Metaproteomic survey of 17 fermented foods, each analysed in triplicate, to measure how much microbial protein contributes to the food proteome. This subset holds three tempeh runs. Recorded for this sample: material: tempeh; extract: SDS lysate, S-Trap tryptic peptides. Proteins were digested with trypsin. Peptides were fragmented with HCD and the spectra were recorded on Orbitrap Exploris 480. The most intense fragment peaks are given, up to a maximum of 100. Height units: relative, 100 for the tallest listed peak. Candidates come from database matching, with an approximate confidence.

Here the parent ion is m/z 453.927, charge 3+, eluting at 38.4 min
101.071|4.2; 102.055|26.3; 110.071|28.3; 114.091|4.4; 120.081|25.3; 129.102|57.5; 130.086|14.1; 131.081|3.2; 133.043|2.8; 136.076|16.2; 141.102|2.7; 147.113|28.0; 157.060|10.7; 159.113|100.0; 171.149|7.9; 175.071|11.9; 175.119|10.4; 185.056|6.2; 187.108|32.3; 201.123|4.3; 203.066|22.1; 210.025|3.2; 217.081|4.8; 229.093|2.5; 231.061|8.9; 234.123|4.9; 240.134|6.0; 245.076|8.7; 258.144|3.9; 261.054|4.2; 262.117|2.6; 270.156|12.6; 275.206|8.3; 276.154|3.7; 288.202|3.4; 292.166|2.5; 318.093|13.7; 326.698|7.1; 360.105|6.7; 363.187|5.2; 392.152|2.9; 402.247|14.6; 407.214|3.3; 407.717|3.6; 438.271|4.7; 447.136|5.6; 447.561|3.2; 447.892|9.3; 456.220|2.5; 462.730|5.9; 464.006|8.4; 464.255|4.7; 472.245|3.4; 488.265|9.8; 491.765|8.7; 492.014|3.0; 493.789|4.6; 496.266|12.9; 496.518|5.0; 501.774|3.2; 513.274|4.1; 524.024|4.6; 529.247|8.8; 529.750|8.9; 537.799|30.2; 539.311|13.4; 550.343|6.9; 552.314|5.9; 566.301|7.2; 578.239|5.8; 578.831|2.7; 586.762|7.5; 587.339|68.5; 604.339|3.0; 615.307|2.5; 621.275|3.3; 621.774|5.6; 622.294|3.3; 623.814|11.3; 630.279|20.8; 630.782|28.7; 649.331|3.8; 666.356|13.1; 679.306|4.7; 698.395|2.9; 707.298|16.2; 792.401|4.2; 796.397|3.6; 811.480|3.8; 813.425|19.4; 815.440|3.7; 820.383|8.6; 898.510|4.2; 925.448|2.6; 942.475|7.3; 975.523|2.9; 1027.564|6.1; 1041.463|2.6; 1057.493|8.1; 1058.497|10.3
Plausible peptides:
1. SVVVNRTQLSEK, probability 0.99
Chemical formula: C57H102N18O20 | Calculated mass: 1358.7518 Da | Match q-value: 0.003 | Precursor neutral mass: 1358.759 Da | Residues whose order the peaks leave open: S1-V2, N5-T7, Q8-L9
Interpreted peaks:
  101.071 immonium Q
  102.055 immonium E
  129.102 y1-H2O
  130.086 y1-NH3
  147.113 y1
  159.113 a2
  187.108 b2
  258.144 y2-H2O
  276.154 y2
  363.187 y3
  488.265 y8^2
  537.799 y9^2
  587.339 y10^2
  604.339 y5
  975.523 y8